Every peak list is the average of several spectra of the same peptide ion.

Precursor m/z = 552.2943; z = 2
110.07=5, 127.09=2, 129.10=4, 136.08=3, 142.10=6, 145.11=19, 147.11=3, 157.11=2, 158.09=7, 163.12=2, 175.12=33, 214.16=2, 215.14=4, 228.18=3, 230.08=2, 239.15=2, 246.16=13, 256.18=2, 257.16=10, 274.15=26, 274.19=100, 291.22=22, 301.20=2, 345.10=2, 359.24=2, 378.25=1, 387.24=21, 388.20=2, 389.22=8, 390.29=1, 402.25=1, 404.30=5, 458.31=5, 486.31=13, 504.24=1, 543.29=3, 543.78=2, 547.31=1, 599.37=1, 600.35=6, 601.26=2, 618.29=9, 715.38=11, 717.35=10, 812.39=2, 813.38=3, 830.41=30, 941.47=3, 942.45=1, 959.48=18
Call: (itraq4)-ELVNDDVR (confident)
Matched intensity: 78% | Bond coverage: 7 of 7
Identified fragments:
mz,ion
175.12,y1+
274.19,y2+
389.22,y3+
504.24,y4+
618.29,y5+
717.35,y6+
274.15,b1+
387.24,b2+
486.31,b3+
600.35,b4+
715.38,b5+
830.41,b6+
157.11,y1-H2O+
158.09,y1-NH3+
256.18,y2-H2O+
257.16,y2-NH3+
601.26,y5-NH3+
812.39,b6-H2O+
813.38,b6-NH3+
246.16,a1+
359.24,a2+
458.31,a3+
543.29,p-H2O++
543.78,p-NH3++
230.08,int ND
345.10,int NDD
145.11,cleaved tag

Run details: The sample derives from Plasmodium falciparum. These are HCD spectra.